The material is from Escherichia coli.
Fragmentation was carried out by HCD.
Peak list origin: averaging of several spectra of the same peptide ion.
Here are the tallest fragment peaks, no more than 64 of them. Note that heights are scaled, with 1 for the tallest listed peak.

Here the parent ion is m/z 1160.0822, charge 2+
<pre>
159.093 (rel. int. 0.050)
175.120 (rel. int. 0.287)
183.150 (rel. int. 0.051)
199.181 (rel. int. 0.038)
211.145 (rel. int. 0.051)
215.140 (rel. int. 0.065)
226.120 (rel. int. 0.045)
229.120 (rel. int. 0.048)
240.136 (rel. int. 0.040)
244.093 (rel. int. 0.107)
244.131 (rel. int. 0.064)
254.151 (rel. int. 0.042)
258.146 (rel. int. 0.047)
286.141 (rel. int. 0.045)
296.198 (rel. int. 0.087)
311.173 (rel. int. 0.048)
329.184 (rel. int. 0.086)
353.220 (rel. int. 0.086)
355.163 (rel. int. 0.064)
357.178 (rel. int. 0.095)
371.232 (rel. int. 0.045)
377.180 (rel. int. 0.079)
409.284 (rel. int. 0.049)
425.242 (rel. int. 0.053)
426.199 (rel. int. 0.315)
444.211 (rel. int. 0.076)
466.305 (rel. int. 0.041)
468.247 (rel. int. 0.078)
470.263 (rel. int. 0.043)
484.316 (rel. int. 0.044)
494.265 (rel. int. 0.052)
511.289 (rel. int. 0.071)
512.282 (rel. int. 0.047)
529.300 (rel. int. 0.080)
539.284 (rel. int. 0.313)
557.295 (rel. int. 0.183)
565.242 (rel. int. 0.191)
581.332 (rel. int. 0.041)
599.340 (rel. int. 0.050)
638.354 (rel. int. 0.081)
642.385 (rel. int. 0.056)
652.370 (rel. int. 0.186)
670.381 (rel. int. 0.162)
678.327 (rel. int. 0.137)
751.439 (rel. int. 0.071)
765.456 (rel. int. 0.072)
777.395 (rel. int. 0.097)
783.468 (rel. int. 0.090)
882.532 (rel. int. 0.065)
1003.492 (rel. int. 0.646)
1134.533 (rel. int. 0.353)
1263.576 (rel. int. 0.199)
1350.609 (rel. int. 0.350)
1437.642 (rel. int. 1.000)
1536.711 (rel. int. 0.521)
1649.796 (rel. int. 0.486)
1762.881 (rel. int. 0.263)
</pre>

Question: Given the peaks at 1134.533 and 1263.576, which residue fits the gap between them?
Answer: They sit 129.043 apart, and that matches glutamate (E) (residue mass 129.043).

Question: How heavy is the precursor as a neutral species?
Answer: 2318.150 Da = 2 × (m/z − 1.00728).

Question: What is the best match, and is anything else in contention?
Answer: {"ADGLSIILVSSEMPEVLGMSDR": "very strong"}

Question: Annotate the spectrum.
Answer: 175.120 y1; 377.180 y3; 565.242 y5; 678.327 y6; 777.395 y7; 1003.492 y9; 1134.533 y10; 1263.576 y11; 1350.609 y12; 1437.642 y13; 1536.711 y14; 1649.796 y15; 1762.881 y16; 244.093 b3; 357.178 b4; 444.211 b5; 557.295 b6; 670.381 b7; 783.468 b8; 882.532 b9; 426.199 b5-H2O; 539.284 b6-H2O; 652.370 b7-H2O; 765.456 b8-H2O; 329.184 a4; 529.300 a6; 642.385 a7; 229.120 EV internal; 240.136 GLS-H2O internal; 258.146 GLS internal; 286.141 DGL internal; 371.232 GLSI internal

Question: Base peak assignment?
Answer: Ion y13 is the peak at m/z 1437.642: the last 13 residues (SSEMPEVLGMSDR), charge 1+.

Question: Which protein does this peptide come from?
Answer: Ribose import ATP-binding protein RbsA (rbsA, P04983), residues 443 to 464.